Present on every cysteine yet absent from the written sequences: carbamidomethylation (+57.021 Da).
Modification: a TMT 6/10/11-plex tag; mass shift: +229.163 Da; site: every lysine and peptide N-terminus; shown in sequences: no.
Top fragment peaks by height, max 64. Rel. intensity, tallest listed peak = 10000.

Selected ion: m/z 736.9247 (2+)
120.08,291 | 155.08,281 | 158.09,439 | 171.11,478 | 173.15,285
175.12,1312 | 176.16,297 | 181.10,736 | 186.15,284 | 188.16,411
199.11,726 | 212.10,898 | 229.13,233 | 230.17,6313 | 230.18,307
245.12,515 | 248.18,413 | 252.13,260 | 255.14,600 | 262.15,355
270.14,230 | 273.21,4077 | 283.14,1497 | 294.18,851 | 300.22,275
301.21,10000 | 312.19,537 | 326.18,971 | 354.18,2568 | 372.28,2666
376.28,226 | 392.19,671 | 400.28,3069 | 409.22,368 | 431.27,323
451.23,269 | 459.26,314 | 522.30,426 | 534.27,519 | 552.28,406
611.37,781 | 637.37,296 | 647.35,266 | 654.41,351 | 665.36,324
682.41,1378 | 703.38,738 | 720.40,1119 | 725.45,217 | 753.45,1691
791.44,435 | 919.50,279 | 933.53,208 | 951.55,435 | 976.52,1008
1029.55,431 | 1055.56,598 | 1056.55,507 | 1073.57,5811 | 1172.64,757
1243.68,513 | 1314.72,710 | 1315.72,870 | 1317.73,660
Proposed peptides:
1. AVPGGAAPTIFSR - 0.99
Modifications: only the fixed ones | Theoretical neutral mass: 1471.8350 Da | Error: -0.1 ppm | Share of listed intensity explained: 85% | Bonds covered: 11 of 12 | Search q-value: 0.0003 | Measured neutral mass: 1471.835 Da | Residues whose order the peaks leave open: P8-T9
Interpreted peaks: immonium F (120.08); int PG (155.08); y1-NH3 (158.09); int PT-CO (171.11); y1 (175.12); int PT-H2O (181.10); int PT (199.11); int PGG (212.10); tag ion (230.17); y2-NH3 (245.12); int APT-H2O (252.13); y2 (262.15); int APT (270.14); a1 (273.21); int PGGA (283.14); int PTI-H2O (294.18); b1 (301.21); int PTI (312.19); int PGGAA (354.18); a2 (372.28); y3-NH3 (392.19); b2 (400.28); y3 (409.22); int PGGAAP (451.23); int PTIF (459.26); y4 (522.30); b5 (611.37); a6 (654.41); b6 (682.41); y6-NH3 (703.38); y6 (720.40); a7 (725.45); b7 (753.45); y7 (791.44); y9 (919.50); b9-H2O (933.53); b9 (951.55); y10 (976.52); y11-H2O (1055.56); y11-NH3 (1056.55); y11 (1073.57); y12 (1172.64)

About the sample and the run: This sample is of Rattus norvegicus origin. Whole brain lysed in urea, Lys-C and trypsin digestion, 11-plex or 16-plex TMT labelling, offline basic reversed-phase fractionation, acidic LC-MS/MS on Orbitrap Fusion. Experimental condition: material: whole brain. Peptides were produced with trypsin as the protease. Spectra from Orbitrap Fusion, fragmentation method HCD.